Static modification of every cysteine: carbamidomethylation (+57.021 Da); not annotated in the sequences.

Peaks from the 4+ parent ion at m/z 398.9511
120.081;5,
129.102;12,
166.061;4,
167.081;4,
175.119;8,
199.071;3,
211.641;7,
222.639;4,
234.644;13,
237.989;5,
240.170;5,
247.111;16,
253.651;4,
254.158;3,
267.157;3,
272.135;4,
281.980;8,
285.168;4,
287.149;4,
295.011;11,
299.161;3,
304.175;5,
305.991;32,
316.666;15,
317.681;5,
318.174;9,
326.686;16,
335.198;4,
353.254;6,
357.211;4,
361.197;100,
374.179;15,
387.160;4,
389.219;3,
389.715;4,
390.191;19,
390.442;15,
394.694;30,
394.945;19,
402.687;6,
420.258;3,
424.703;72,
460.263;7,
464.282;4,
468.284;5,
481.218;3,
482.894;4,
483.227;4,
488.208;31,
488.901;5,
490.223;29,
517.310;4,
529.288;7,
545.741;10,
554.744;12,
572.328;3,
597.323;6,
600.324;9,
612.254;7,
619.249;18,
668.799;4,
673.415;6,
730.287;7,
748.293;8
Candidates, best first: {"KKLDEMTDRDWR": 0.99}
Molecular formula: C67H109N21O22S
Matched intensity: 59%
Species: Homo sapiens
Precursor neutral mass: 1591.775 Da
Order taken from the database: R9-D10
Peak labels:
120.081;5 (n/a),
129.102;12 (b2^2),
166.061;4 (n/a),
167.081;4 (n/a),
175.119;8 (y1),
199.071;3 (n/a),
211.641;7 (n/a),
222.639;4 (n/a),
234.644;13 (b4-17^2),
237.989;5 (n/a),
240.170;5 (b2-17),
247.111;16 (n/a),
253.651;4 (n/a),
254.158;3 (n/a),
267.157;3 (n/a),
272.135;4 (int. DR),
281.980;8 (n/a),
285.168;4 (n/a),
287.149;4 (n/a),
295.011;11 (n/a),
299.161;3 (n/a),
304.175;5 (n/a),
305.991;32 (n/a),
316.666;15 (y4^2),
317.681;5 (n/a),
318.174;9 (n/a),
326.686;16 (n/a),
335.198;4 (n/a),
353.254;6 (b3-17),
357.211;4 (int. KLD),
361.197;100 (y2),
374.179;15 (y5^2),
387.160;4 (int. DRD),
389.219;3 (n/a),
389.715;4 (n/a),
390.191;19 (n/a),
390.442;15 (n/a),
394.694;30 (p-17^4),
394.945;19 (p-17^4+i),
402.687;6 (n/a),
420.258;3 (n/a),
424.703;72 (y6^2),
460.263;7 (n/a),
464.282;4 (n/a),
468.284;5 (b4-17),
481.218;3 (y7-18^2),
482.894;4 (n/a),
483.227;4 (n/a),
488.208;31 (int. TDRD),
488.901;5 (y11^3),
490.223;29 (y7^2),
517.310;4 (n/a),
529.288;7 (n/a),
545.741;10 (y8-18^2),
554.744;12 (y8^2),
572.328;3 (n/a),
597.323;6 (b5-17),
600.324;9 (n/a),
612.254;7 (y9^2),
619.249;18 (n/a),
668.799;4 (y10^2),
673.415;6 (n/a),
730.287;7 (n/a),
748.293;8 (n/a)

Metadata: Source organism: Homo sapiens. Fragmentation method: HCD.